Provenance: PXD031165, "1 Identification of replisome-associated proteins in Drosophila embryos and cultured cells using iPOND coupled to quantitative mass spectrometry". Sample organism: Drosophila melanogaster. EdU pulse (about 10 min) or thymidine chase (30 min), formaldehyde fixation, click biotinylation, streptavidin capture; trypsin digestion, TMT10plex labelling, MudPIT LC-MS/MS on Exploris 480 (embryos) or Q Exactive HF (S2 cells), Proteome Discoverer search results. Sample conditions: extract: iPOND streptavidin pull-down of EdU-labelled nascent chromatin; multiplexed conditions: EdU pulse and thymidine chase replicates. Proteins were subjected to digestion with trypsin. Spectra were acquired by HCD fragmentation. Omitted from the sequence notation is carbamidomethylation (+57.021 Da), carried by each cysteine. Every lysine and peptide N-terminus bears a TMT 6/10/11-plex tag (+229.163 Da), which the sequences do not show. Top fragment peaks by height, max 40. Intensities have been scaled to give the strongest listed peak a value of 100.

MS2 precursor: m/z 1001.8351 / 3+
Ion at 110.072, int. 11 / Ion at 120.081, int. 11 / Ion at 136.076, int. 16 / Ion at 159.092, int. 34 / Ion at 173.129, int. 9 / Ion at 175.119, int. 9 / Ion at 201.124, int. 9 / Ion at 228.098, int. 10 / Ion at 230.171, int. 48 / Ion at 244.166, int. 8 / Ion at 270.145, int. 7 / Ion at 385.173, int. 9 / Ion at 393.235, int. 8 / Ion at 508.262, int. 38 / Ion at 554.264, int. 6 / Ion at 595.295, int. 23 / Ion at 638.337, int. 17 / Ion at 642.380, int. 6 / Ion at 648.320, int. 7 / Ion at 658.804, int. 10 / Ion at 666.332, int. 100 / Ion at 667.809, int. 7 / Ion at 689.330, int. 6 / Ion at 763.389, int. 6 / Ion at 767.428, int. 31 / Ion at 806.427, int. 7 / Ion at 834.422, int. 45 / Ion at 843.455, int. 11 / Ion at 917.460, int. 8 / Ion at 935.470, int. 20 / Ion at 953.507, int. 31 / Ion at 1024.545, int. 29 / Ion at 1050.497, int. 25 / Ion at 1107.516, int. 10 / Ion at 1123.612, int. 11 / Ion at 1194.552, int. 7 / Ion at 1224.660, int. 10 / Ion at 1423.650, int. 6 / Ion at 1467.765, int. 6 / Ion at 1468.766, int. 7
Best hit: YDSAPATDGSGTALGWTVAWKNNY, probability 0.99
Elemental formula: C130[13C]8H201N31[15N]2O42 | Calculated mass: 3002.4816 Da | Error: +0.6 ppm | Bonds covered: 17 of 23 | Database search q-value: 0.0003 | Neutral mass: 3002.483 Da | Order not fixed by the main ion series: G11-A13, G15-W16, K21-Y24
Interpreted peaks: 767.428 y4 | 953.507 y5 | 1024.545 y6 | 1123.612 y7 | 1224.660 y8 | 1467.765 y10 | 393.235 b1 | 508.262 b2 | 595.295 b3 | 666.332 b4 | 763.389 b5 | 834.422 b6 | 935.470 b7 | 1050.497 b8 | 1107.516 b9 | 1194.552 b10 | 1423.650 b13 | 648.320 b4-H2O | 917.460 b7-H2O | 638.337 a4 | 806.427 a6 | 173.129 TV-CO internal | 201.124 TV internal | 270.145 PAT internal | 385.173 PATD internal | 136.076 immonium Y | 159.092 immonium W | 230.171 tag ion | 1468.766 y10 M+1